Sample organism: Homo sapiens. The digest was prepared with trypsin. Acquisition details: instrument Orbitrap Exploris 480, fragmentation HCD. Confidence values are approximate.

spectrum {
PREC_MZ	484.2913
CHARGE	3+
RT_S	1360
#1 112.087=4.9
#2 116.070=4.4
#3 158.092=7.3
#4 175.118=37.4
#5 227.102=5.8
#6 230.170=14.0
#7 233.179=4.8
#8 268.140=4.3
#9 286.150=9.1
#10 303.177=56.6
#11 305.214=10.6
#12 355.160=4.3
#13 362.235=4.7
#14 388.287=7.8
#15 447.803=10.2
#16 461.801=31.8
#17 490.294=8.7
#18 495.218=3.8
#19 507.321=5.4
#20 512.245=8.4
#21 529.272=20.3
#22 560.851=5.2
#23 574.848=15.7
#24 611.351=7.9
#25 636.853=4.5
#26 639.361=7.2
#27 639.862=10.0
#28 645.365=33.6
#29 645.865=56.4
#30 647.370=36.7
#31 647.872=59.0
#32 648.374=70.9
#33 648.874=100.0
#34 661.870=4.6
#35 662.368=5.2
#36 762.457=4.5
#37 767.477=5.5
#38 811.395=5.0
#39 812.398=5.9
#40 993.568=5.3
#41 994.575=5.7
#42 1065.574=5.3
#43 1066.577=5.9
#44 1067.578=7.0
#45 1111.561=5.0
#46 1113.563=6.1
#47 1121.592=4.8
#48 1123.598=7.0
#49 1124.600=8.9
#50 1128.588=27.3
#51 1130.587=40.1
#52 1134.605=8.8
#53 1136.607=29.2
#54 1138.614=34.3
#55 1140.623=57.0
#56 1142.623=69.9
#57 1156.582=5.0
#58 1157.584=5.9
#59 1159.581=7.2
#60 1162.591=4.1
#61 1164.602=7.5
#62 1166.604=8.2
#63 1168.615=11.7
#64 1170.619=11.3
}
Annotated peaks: 175.12 y1 | 303.18 y2 | 529.27 y4 | 362.24 b1 | 490.29 b2 | 461.80 b3^2 | 574.85 b5^2 | 158.09 y1-NH3 | 286.15 y2-NH3 | 512.25 y4-NH3 | 112.09 imm(R-NH3) | 305.21 whole tag
Proposed sequence: (tmtpro)-GQK(tmtpro)PEQR [fairly high, 95%]
PTMs: a TMTpro tag on the N-terminus and a TMTpro tag on K3
Intensity explained: 20%
Backbone bonds with an ion: 5 of 6
Protein match: Histone H1.10 (H1-10, Q92522)
Protein's organism: Homo sapiens
Order not fixed by the main ion series: P4-E5